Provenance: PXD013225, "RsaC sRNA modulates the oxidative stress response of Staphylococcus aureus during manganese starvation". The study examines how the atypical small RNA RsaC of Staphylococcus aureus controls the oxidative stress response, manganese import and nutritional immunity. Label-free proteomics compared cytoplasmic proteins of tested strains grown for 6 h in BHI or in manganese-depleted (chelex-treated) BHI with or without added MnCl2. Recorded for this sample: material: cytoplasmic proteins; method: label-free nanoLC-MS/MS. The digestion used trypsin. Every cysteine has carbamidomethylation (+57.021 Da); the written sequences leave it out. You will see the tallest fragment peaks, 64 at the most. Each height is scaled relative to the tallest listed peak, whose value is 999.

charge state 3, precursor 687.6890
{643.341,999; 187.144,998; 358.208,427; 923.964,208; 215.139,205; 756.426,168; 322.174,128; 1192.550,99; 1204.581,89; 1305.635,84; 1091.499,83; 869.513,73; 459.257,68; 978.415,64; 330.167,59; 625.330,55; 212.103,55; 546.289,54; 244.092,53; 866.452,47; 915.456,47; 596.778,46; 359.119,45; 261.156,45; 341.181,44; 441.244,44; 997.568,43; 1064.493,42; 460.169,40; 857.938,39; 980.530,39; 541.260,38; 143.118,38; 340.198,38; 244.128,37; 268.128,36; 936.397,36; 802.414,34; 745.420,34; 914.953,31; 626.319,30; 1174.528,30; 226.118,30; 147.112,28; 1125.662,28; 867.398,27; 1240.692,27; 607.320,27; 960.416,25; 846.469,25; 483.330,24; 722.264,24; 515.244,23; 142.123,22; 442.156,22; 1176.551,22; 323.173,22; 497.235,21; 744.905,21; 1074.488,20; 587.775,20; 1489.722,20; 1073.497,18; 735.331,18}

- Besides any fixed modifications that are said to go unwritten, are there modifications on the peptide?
  No reportable modification.

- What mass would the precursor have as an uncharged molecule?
  Neutral mass: 2060.045 Da; formula: (m/z − 1.00728) × 3.

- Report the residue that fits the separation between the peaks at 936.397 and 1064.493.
  Taking the difference yields 128.096, in agreement with lysine (K), residue mass 128.095.

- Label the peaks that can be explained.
  147.112 [y1], 187.144 [a2], 212.103 [internal PN], 215.139 [b2], 244.092 [internal DQ], 244.128 [y2-NH3], 261.156 [y2], 322.174 [y6 2+], 330.167 [b3], 340.198 [y3-H2O], 341.181 [y3-NH3], 358.208 [y3], 359.119 [internal DQD], 441.244 [y4-H2O], 459.257 [y4], 460.169 [internal DQDT], 483.330 [internal KQLL], 497.235 [internal PSTPN], 546.289 [y5], 587.775 [b10-H2O 2+], 596.778 [b10 2+], 625.330 [y6-H2O], 626.319 [y6-NH3], 643.341 [y6], 744.905 [y13 2+], 756.426 [y7], 802.414 [y14 2+], 857.938 [y15-NH3 2+], 866.452 [y15 2+], 869.513 [y8], 914.953 [y16-H2O 2+], 915.456 [y16-NH3 2+], 923.964 [y16 2+], 936.397 [b8], 997.568 [y9], 1064.493 [b9], 1125.662 [y10], 1192.550 [b10], 1240.692 [y11], 1305.635 [b11]

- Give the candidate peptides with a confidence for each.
  TLDQDTFDKQLLPSTPNK
Confidence: high, 99%

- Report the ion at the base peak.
  m/z 643.341 = y6; the last 6 residues (PSTPNK), charge 1+.

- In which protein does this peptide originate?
  Probable quinol oxidase subunit 2 (qoxA, Q99V36), residues 234 to 251.

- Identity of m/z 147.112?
  At m/z 147.112: y1, corresponding to the last residue (K), charge 1+.